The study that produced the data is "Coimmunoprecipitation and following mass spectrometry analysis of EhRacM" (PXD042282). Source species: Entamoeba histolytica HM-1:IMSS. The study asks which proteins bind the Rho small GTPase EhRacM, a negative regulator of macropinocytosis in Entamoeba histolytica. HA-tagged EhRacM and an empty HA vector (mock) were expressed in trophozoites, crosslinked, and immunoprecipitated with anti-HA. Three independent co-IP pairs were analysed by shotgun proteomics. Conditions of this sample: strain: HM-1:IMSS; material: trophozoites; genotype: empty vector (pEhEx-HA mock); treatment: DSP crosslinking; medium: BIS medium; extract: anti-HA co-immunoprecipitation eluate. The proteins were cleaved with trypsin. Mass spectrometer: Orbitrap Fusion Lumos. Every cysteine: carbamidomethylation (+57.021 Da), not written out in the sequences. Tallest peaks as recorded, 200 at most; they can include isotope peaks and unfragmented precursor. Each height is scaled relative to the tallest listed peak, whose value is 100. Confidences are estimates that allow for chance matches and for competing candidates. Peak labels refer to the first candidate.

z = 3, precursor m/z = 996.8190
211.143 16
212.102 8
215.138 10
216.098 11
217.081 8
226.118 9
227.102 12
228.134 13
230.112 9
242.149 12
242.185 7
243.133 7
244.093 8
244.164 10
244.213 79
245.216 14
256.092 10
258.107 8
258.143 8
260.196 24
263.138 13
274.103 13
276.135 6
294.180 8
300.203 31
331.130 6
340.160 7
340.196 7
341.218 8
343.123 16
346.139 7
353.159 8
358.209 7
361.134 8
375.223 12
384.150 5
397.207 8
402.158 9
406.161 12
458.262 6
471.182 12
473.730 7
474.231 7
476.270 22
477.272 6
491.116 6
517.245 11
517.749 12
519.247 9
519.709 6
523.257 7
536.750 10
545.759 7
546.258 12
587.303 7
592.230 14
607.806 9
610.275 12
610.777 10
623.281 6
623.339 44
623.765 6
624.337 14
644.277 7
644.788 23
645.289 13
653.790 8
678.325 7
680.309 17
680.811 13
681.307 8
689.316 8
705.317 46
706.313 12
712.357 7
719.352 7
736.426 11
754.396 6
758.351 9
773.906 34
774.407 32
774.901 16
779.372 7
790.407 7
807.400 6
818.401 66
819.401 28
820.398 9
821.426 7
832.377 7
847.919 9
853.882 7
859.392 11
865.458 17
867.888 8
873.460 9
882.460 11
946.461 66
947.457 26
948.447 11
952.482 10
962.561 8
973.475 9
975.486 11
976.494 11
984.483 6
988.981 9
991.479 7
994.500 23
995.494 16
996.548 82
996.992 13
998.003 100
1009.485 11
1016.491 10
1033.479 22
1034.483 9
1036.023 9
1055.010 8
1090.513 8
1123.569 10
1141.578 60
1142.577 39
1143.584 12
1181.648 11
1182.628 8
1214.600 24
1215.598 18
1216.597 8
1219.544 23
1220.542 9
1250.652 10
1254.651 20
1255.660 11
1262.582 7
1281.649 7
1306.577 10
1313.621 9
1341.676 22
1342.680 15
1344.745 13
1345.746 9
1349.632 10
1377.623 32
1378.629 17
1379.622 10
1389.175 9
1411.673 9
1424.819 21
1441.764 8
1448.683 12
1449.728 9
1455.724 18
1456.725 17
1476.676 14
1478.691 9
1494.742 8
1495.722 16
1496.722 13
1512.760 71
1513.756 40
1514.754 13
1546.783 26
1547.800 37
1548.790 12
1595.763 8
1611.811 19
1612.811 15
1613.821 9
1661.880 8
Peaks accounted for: 260.20 = y2+ +LK; 375.22 = y3+ +D; 476.27 = y4+ +T; 623.34 = y5+ +F; 736.43 = y6+ +I; 865.46 = y7+ +E; 994.50 = y8+ +E; 1141.58 = y9+ +F; 1254.65 = y10+ +I; 1341.68 = y11+ +S; 1455.72 = y12+ +N; 1512.76 = y13+ +G; 1611.81 = y14+ +V; 592.23 = b4+; 705.32 = b5+ +L; 353.16 = b5++; 818.40 = b6+ +L; 946.46 = b7+ +Q; 473.73 = b7++; 1033.48 = b8+ +S; 517.25 = b8++; 1090.51 = b9+ +G; 545.76 = b9++; 1219.54 = b10+ +E; 610.28 = b10++; 1306.58 = b11+ +S; 653.79 = b11++; 1377.62 = b12+ +A; 689.32 = b12++; 1476.68 = b13+ +V; 867.89 = b16++ +GNS; 242.19 = y2-H2O+; 458.26 = y4-H2O+; 1123.57 = y9-H2O+; 719.35 = y12-H2O++; 1494.74 = y13-H2O+; 1495.72 = y13-NH3+; 754.40 = b6-CH4SO+; 882.46 = b7-CH4SO+; 536.75 = b9-H2O++; 644.79 = b11-H2O++; 1313.62 = b12-CH4SO+; 680.31 = b12-H2O++; 758.35 = b14-H2O++; 859.39 = b16-NH3++; 988.98 = b18-H2O++; 1448.68 = a13+; 975.49 = prec-CH4SO+++; 215.14 = internal EI-CO; 216.10 = internal QS; 217.08 = internal ES; 228.13 = internal AVG; 242.15 = internal QL; 243.13 = internal EI; 256.09 = internal SGE-H2O; 258.14 = internal SAV; 274.10 = internal SGE; 361.13 = internal SGES; 402.16 = internal QSGE; 406.16 = internal FEE; 474.23 = b7++ isotope; 477.27 = y4+ isotope; 517.75 = b8++ isotope; 610.78 = b10++ isotope; 624.34 = y5+ isotope; 645.29 = b11-H2O++ isotope; 680.81 = b12-H2O++ isotope; 681.31 = b12-H2O++ 2nd isotope; 819.40 = b6+ isotope; 820.40 = b6+ 2nd isotope; 947.46 = b7+ isotope; 1034.48 = b8+ isotope; 1142.58 = y9+ isotope; 1143.58 = y9+ 2nd isotope; 1220.54 = b10+ isotope; 1255.66 = y10+ isotope; 1342.68 = y11+ isotope; 1378.63 = b12+ isotope; 1379.62 = b12+ 2nd isotope; 1456.73 = y12+ isotope; 1496.72 = y13-NH3+ isotope; 1513.76 = y13+ isotope; 1514.75 = y13+ 2nd isotope; 1612.81 = y14+ isotope; 1613.82 = y14+ 2nd isotope
Putative IDs:
- RCM(+15.99)QLLQSGESAVGNSIFEEIFTDLK 99%
Mods: oxidation on M3
Elemental formula: C128H206N34O44S2
Calculated mass: 2987.4369 Da
Mass error: -0.6 ppm
Cleavages seen: 21 of 25
Species: Entamoeba histolytica
Precursor neutral mass: 2987.435 Da
Stretches of unproven order: R1-Q4, L25-K26